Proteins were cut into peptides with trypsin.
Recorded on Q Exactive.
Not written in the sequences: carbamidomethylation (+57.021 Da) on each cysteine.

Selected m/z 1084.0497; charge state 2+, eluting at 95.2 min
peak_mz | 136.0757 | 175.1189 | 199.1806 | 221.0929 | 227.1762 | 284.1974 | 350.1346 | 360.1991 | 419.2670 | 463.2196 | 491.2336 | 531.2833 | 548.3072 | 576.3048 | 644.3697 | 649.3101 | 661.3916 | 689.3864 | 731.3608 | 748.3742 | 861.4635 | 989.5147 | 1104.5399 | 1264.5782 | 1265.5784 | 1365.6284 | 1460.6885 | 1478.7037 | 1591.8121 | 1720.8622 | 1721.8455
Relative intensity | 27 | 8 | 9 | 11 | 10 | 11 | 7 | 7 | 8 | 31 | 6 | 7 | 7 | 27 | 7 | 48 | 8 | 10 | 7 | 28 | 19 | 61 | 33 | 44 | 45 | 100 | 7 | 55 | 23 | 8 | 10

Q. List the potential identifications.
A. LLGYELLTCDGALVGTMGQR
Confidence: 0.99

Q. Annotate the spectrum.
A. y13 (1365.6284), y10 (989.5147), y14 (1478.7037), y6 (649.3101), y12 isotope (1265.5784), y12 (1264.5782), y11 (1104.5399), internal LGYE (463.2196), y7 (748.3742), b5 (576.3048), immonium Y (136.0757), y15 (1591.8121), y8 (861.4635), b3 (284.1974), internal GY (221.0929), b2 (227.1762), b6 (689.3864), a2 (199.1806), y1 (175.1189), a6 (661.3916), y16 (1720.8622), a5 (548.3072), internal GYE (350.1346), y14-H2O (1460.6885), y3 (360.1991), y7-NH3 (731.3608), y4 (491.2336)

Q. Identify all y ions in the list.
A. y1, y3, y4, y6, y7, y8, y10, y11, y12, y13, y14, y15 and y16.

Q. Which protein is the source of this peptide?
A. Uncharacterized protein (A0A3Q7FP29), residues 165 to 184.

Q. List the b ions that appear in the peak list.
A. b2, b3, b5 and b6.

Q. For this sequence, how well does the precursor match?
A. Error in ppm: +1.6 (calculated m/z 1084.0479).